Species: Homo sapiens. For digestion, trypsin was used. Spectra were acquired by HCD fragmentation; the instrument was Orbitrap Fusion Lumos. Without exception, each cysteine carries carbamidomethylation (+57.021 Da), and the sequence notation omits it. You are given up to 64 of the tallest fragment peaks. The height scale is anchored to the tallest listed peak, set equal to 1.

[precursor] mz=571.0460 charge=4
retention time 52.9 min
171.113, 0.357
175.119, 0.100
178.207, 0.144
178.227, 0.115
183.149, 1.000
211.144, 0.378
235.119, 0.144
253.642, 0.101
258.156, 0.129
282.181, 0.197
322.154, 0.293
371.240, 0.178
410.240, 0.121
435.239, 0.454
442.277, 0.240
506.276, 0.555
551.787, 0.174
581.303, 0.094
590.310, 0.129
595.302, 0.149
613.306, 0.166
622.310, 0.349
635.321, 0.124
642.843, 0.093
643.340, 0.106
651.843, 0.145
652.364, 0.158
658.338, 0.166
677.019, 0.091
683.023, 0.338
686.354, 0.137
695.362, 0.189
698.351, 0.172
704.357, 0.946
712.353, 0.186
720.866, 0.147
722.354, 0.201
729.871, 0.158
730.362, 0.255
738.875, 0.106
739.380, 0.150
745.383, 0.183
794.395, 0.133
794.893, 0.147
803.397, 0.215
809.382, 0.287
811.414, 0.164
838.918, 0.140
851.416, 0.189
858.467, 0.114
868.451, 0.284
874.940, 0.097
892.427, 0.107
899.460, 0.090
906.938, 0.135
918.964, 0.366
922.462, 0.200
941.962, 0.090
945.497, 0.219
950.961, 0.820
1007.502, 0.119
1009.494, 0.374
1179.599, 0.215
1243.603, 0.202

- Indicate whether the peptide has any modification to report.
  Yes, a diglycine remnant of ubiquitin on K7 and oxidation on M19.

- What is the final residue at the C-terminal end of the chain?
  R (arginine).

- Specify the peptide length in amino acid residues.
  It has 20 residues.

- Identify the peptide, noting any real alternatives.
  AVPIAQK[+114.0429]SEPHSLSSEALM[+15.9949]R (confident, 99%)

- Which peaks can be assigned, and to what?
  171.113  b2+
175.119  y1+
183.149  int PI-CO
211.144  int PI
235.119  int PH
253.642  y4++
258.156  y2-CH4SO+
282.181  int PIA
322.154  y2+
371.240  y3-CH4SO+
410.240  int PIAQ
435.239  y3+
442.277  y4-CH4SO+
506.276  y4+
590.310  y11-CH4SO++
613.306  y11-H2O++
622.310  y11++
635.321  y5+
704.357  y18+++
722.354  y6+
745.383  y7-CH4SO+
809.382  y7+
851.416  y14++
858.467  y8-CH4SO+
906.938  y15-NH3++
918.964  y16-CH4SO++
922.462  y8+
941.962  y16-H2O++
945.497  y9-CH4SO+
950.961  y16++
1007.502  y17++
1009.494  y9+
1243.603  y11+

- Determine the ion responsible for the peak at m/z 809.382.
  The peak at m/z 809.382 is the ion y7+, which here means the last 7 residues (SSEALMR), charge 1+.

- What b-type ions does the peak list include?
  b2.

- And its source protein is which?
  Diablo IAP-binding mitochondrial protein (DIABLO, Q9NR28), residues 56 to 75.